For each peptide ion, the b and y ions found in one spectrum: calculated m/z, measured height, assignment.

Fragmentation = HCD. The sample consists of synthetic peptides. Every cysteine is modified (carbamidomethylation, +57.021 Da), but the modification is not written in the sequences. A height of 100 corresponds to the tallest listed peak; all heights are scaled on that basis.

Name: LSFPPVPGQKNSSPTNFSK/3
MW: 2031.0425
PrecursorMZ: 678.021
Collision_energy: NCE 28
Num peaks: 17
147.113 1 y1
201.123 8 b2
234.145 1 y2
381.213 1 y3
445.245 1 b4
641.366 1 b6
693.357 8 y6
696.349 33 y13²⁺
745.884 2 y14²⁺
780.389 3 y7
794.410 36 y15²⁺
842.936 100 y16²⁺
867.421 3 y8
916.471 11 y17²⁺
959.987 8 y18²⁺
981.464 3 y9
1391.691 5 y13

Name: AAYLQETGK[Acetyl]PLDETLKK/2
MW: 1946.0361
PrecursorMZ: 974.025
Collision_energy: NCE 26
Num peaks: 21
147.113 2 y1
275.208 5 y2
306.145 44 b3
419.229 12 b4
489.340 4 y4
547.287 4 b5
618.382 17 y5
676.330 13 b6
733.409 5 y6
764.914 9 y13²⁺
777.378 10 b7
821.457 32 y14²⁺
902.988 33 y15²⁺
938.507 4 y16²⁺
943.546 100 y8
1004.505 34 b9
1113.651 14 y9
1170.673 43 y10
1271.721 42 y11
1400.763 36 y12
1528.822 24 y13

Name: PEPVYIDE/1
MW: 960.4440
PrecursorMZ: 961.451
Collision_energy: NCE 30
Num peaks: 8
227.103 100 b2
263.087 17 y2
324.155 50 b3
423.224 72 b4
539.235 12 y4
586.287 67 b5
699.371 25 b6
735.356 65 y6

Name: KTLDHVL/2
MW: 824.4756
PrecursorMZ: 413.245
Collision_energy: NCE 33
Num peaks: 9
132.102 9 y1
231.170 20 y2
298.164 27 b5²⁺
368.229 18 y3
458.261 33 b4
483.256 11 y4
595.320 100 b5
694.388 7 b6
697.388 31 y6

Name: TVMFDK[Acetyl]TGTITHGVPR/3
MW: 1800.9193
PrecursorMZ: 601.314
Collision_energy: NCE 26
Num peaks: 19
201.123 27 b2
272.172 7 y2
332.164 4 b3
428.262 5 y4
433.210 2 b7²⁺
469.264 4 y9²⁺
519.788 9 y10²⁺
565.320 5 y5
568.786 2 b10²⁺
604.841 14 y11²⁺
662.354 33 y12²⁺
666.368 7 y6
735.889 46 y13²⁺
779.452 2 y7
801.409 100 y14²⁺
850.943 1 y15²⁺
880.500 2 y8
937.521 9 y9
1038.569 6 y10

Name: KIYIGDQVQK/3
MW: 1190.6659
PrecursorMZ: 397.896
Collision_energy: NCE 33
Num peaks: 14
147.113 13 y1
242.186 18 b2
251.653 16 y4²⁺
275.171 5 y2
309.166 1 y5²⁺
374.240 19 y3
405.250 13 b3
502.298 42 y4
518.334 3 b4
575.355 1 b5
617.325 100 y5
674.347 19 y6
690.382 2 b6
818.441 1 b7

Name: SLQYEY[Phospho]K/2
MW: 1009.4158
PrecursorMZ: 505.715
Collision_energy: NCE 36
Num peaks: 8
147.113 14 y1
201.123 26 b2
329.182 3 b3
341.628 2 y4²⁺
390.142 100 y2
519.185 30 y3
682.248 44 y4
810.307 1 y5

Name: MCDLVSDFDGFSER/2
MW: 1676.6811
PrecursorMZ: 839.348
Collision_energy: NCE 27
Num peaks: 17
175.119 7 y1
292.078 15 b2
304.162 3 y2
391.194 6 y3
407.105 46 b3
520.189 24 b4
538.262 2 y4
595.283 13 y5
619.258 11 b5
710.310 9 y6
857.379 15 y7
972.406 15 y8
1059.438 100 y9
1158.506 35 y10
1271.590 11 y11
1386.617 18 y12
1546.648 2 y13

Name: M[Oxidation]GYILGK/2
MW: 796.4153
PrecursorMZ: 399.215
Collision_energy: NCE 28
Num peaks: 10
147.113 28 y1
204.134 100 y2
205.064 17 b2
297.186 2 y5²⁺
317.218 82 y3
368.127 34 b3
430.302 47 y4
481.212 8 b4
593.366 21 y5
650.387 41 y6

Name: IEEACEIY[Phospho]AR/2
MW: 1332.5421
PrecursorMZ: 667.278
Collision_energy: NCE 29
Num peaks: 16
175.119 20 y1
243.134 100 b2
246.156 9 y2
372.177 36 b3
443.214 11 b4
446.175 20 y6²⁺
481.694 3 y7²⁺
489.186 54 y3
546.215 8 y8²⁺
602.270 55 y4
610.736 3 y9²⁺
731.312 41 y5
891.343 77 y6
962.380 97 y7
1091.423 64 y8
1220.465 18 y9

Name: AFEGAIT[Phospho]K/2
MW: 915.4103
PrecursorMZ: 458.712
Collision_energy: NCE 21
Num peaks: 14
147.113 5 y1
219.113 82 b2
328.127 5 y2
348.155 14 b3
349.660 3 y6²⁺
405.177 2 b4
423.194 19 y7²⁺
441.211 6 y3
476.214 3 b5
512.248 7 y4
569.269 69 y5
589.298 2 b6
698.312 100 y6
845.380 7 y7

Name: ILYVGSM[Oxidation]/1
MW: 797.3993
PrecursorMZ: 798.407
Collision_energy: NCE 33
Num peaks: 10
166.053 47 y1
227.175 100 b2
253.085 42 y2
310.107 50 y3
390.239 76 b3
409.175 49 y4
489.307 6 b4
546.329 2 b5
572.238 17 y5
685.323 3 y6